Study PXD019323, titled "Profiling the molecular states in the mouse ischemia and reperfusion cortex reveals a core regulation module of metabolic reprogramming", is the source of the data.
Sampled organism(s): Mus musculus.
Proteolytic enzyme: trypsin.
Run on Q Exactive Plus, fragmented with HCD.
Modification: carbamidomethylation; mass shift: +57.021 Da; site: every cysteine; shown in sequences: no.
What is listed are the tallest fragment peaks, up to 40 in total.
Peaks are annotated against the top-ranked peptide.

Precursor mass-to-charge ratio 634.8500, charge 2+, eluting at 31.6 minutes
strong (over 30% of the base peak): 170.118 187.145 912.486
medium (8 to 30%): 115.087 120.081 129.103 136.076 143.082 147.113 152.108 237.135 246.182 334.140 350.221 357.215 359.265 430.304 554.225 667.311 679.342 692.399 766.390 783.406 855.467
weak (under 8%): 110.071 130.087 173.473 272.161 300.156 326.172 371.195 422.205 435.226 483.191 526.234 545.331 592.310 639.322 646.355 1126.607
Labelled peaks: {"147.11": "y1 +K", "246.18": "y2 +V", "359.27": "y3 +L", "430.30": "y4 +A", "545.33": "y5 +D", "692.40": "y6 +F", "855.47": "y7 +Y", "912.49": "y8 +G", "143.08": "b2 +AA", "357.22": "b3 +K[+86.0368]", "129.10": "y1-H2O", "130.09": "y1-NH3", "115.09": "a2", "272.16": "int K[+86.0368]G", "300.16": "int DAL", "334.14": "int FDA", "435.23": "int K[+86.0368]GY", "483.19": "int GYFD", "120.08": "imm(F)", "136.08": "imm(Y)"}
ID: AAK[+86.0368]GYFDALVK
P(correct): 90%
Competing matches: nothing close
Formula: C60H93N13O17 | Theoretical neutral mass: 1267.6812 Da | Order not shown by the fragments: none